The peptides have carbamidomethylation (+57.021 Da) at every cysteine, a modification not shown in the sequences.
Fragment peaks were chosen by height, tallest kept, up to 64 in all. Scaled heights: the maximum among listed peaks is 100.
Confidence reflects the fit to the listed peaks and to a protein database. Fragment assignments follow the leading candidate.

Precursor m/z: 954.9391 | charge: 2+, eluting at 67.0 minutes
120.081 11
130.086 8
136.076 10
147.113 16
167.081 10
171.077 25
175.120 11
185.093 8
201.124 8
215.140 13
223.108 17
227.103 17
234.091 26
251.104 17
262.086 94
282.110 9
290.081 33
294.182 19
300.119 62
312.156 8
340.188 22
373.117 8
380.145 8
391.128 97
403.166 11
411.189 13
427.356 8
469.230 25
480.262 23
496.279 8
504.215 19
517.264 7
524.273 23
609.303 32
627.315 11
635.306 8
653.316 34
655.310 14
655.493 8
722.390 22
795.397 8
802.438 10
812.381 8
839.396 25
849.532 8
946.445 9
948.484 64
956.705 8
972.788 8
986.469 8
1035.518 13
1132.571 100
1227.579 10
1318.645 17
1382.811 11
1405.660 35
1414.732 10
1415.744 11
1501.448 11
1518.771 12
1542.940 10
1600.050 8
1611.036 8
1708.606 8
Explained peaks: y9 = 1132.571, b3 = 391.128, b2 = 262.086, y7 = 948.484, y12 = 1405.660, int. PSPEIE = 653.316, int. CE = 290.081, y4 = 609.303, a2 = 234.091, int. PEIE = 469.230, int. PSPEI = 524.273, y3 = 480.262, int. PEI = 340.188, y5 = 722.390, b4 = 504.215, y2 = 294.182, y11 = 1318.645, int. EP = 227.103, y1 = 147.113, int. PEIEW = 655.310, int. EPSP = 411.189, y8 = 1035.518, imm(F) = 120.081, int. CEI = 403.166, int. PS-H2O = 167.081, int. IS = 201.124, b3-H2O = 373.117, y1-NH3 = 130.086, int. PS = 185.093
Peptide call: TCEISGEPSPEIEWFK (99%)
Calculated mass: 1907.8611 Da
Explained intensity: 66%
Precursor neutral mass: 1907.864 Da
Order not shown by the fragments: T1-C2, G6-E7, P10-E11

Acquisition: Species sampled: Homo sapiens. Conditions of this sample: clinical group: histologically normal; time: adult; material: heart; extract: basic reversed-phase peptide fractionation; method: basic reversed-phase fractionation, LTQ Orbitrap Elite; fraction: 02. MS/MS fragmentation: HCD.